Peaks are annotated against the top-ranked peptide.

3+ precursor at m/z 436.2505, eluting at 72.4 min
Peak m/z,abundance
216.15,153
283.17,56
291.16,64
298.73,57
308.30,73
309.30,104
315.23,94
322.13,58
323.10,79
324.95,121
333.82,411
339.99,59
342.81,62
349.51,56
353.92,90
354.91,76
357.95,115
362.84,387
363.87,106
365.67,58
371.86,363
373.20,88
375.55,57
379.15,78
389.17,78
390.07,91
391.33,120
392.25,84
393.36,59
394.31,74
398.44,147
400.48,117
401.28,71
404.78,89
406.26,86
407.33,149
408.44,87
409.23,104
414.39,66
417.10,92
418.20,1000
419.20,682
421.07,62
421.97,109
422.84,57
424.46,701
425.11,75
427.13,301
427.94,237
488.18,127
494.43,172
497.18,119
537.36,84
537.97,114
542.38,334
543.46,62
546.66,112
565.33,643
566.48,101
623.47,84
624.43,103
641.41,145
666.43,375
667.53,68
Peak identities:
407.33 y3 +FLK
494.43 y4 +S
565.33 y5 +A
283.17 y5++
666.43 y6 +T
333.82 y6++
546.66 y10++
216.15 b2 +NT
315.23 b3 +V
542.38 b5 +LN
641.41 b6 +V
371.86 b7++ +T
362.84 b7-H2O++
398.44 b8-H2O++
543.46 b5 M+1
566.48 y5 M+1
667.53 y6 M+1
Peptide: NTVLNVTASFLK (confidence 0.99)
Modified residues: none | Chemical formula: C59H99N15O18 | Calculated monoisotopic mass: 1305.7293 Da | Error: +0.3 ppm | Explained intensity: 37% | Backbone bonds with an ion: 7 of 11 | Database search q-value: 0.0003 | Observed mass: 1305.730 Da

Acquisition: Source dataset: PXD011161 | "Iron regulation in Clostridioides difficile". The sample originates from Clostridioides difficile 050-P50-2011. Cells lysed by sonication in urea/thiourea/CHAPS buffer, acetone precipitation, SDS-PAGE with lanes cut into 10 slices, in-gel trypsin digestion; nanoLC (self-packed C18, 80 min acetic acid/acetonitrile gradient) on an Orbitrap Elite. Sample details: material: cells (cytoplasmic proteome); genotype: wild type; treatment: high iron; dose: 15 µM iron; time: exponential growth phase; medium: Clostridium difficile minimal medium (CDMM). Proteins were cut into peptides with trypsin. Instrument: LTQ Orbitrap Elite (fragmentation by CID). Fragments were measured at unit resolution, so match them within 0.5 m/z.